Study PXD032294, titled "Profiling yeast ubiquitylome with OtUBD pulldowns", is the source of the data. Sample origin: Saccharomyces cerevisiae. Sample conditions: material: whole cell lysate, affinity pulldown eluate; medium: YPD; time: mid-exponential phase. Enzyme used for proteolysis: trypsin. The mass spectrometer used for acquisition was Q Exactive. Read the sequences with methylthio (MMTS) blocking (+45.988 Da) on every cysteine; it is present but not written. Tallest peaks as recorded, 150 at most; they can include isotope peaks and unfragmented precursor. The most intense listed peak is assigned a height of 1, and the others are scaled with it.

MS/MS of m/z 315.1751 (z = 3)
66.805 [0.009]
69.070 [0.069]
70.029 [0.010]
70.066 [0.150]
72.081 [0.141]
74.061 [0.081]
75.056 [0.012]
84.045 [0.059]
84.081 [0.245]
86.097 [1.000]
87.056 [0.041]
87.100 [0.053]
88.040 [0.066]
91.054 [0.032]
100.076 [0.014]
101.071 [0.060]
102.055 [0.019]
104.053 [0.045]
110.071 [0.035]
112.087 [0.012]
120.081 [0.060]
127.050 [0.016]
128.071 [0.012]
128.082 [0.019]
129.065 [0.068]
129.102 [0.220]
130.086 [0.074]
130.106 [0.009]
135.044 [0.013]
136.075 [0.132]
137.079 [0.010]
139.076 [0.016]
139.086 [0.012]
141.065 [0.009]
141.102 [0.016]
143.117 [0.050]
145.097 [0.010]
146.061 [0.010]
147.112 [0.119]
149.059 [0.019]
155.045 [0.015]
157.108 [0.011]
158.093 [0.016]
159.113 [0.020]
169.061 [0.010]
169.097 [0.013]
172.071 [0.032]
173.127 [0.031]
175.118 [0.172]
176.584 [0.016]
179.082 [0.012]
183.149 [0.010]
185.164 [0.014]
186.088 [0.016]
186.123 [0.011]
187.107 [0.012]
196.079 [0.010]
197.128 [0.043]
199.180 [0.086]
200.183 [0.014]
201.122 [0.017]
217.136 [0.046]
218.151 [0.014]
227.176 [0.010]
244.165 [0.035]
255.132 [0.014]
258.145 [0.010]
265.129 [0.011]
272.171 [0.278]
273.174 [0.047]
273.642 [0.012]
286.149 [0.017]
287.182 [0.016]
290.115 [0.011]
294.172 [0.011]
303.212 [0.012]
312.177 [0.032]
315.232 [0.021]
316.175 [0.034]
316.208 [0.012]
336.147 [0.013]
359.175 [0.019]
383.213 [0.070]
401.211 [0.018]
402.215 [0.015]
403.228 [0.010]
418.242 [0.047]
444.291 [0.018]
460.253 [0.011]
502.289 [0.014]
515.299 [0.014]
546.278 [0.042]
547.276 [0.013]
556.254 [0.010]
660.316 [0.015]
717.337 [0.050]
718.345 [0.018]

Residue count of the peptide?
The peptide is 8 residues long.

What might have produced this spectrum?
IIGNYAHR
Conf.: 99%

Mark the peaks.
86.097 imm(L/I) | 175.118 y1 | 136.075 imm(Y) | 199.180 a2 | 383.213 y3 | 87.100 imm(L/I) iso1 | 717.337 y6 | 546.278 y4 | 87.056 imm(N) | 110.071 imm(H) | 312.177 y2 | 359.175 y6++ | 718.345 y6 iso1 | 158.093 y1-NH3 | 660.316 y5 | 200.183 a2 iso1 | 547.276 y4 iso1 | 112.087 imm(R-NH3) | 273.642 y4++ | 265.129 y4-NH3++ | 157.108 y1-H2O | 227.176 b2 | 137.079 imm(Y) iso1

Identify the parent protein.
1-phosphatidylinositol 3-phosphate 5-kinase FAB1 (FAB1, P34756), residues 543 to 550.

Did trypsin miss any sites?
Zero missed sites.